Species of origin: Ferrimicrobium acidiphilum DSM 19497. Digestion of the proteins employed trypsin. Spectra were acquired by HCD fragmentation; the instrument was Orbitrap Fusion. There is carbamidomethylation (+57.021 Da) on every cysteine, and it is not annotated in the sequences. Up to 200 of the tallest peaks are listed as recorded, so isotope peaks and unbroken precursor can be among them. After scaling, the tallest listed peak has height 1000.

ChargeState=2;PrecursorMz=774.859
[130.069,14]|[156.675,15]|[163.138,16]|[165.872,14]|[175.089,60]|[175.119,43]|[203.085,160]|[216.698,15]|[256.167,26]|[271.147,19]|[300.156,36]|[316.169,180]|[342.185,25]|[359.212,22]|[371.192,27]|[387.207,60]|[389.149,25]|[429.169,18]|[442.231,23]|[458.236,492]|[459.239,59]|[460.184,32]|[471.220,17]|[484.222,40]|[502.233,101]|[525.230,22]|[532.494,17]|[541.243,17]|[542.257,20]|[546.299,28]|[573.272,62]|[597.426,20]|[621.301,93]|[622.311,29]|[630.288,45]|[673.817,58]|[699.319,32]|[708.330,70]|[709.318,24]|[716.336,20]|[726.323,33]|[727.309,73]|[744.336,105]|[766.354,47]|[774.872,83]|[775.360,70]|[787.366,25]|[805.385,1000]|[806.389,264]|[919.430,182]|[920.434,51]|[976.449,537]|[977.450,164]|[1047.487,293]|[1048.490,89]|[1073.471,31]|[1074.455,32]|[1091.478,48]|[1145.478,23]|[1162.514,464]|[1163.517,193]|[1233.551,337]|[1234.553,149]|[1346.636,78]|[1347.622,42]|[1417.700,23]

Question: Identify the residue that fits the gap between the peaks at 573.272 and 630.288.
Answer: The gap amounts to 57.016; the matching residue is glycine (G) at residue mass 57.021.

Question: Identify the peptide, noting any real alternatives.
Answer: MALADAGNPSYPADR - very strong, 99%

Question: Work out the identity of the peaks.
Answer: 175.119 y1+ | 458.236 y4+ | 621.301 y5+ | 708.330 y6+ | 805.385 y7+ | 919.430 y8+ | 976.449 y9+ | 1047.487 y10+ | 1162.514 y11+ | 1233.551 y12+ | 1346.636 y13+ | 673.817 y13++ | 203.085 b2+ | 316.169 b3+ | 387.207 b4+ | 502.233 b5+ | 573.272 b6+ | 630.288 b7+ | 744.336 b8+ | 1091.478 b11+ | 1145.478 y11-NH3+ | 484.222 b5-H2O+ | 726.323 b8-H2O+ | 727.309 b8-NH3+ | 1073.471 b11-H2O+ | 1074.455 b11-NH3+ | 175.089 a2+ | 359.212 a4+ | 716.336 a8+ | 766.354 precursor-NH3++ | 256.167 internal ALA | 300.156 internal LAD | 371.192 internal ALAD | 459.239 y4+ isotope | 806.389 y7+ isotope | 920.434 y8+ isotope | 977.450 y9+ isotope | 1048.490 y10+ isotope | 1163.517 y11+ isotope | 1234.553 y12+ isotope

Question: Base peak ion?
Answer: The annotation at m/z 805.385 is y7+, which stands for the last 7 residues (PSYPADR), charge 1+.